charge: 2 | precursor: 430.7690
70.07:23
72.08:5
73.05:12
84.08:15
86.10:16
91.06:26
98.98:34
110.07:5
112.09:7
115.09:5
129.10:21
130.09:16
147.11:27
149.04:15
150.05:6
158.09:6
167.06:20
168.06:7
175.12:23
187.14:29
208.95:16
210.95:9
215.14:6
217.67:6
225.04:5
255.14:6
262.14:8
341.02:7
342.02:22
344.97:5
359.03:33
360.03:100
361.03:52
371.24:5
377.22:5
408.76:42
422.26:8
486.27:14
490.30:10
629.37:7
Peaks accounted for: a2 at 187.14, y1 at 175.12, immonium L/I at 86.10, y4 at 490.30, precursor-NH3 2+ at 422.26, immonium R-NH3 at 112.09, y5-NH3 at 629.37, y1-NH3 at 158.09, b2 at 215.14, y3 at 377.22, b3 at 371.24
Peptide: TLRITTR (very high, 98%)
Precursor mass error: -0.6 ppm | Explained intensity: 18% | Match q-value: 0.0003 | Source protein: Small ribosomal subunit protein uS10 (Rps20, P60867) | Location: 60-66 | Protein's organism: Mus musculus | Neutral mass: 859.523 Da

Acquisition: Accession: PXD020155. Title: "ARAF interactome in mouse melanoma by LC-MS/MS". Species sampled: Mus musculus. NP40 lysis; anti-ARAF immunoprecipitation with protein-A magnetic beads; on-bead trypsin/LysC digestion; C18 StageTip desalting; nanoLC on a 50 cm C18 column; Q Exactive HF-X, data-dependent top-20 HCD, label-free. Experimental condition: strain: NRAS-mutated mouse melanoma cells; material: cultured melanoma cells; medium: HAM F-12 with 10% fetal bovine serum; extract: anti-ARAF immunoprecipitation, on-bead tryptic digest. The protease used was trypsin. Fragmentation was carried out by HCD, with Q Exactive HF-X as the instrument.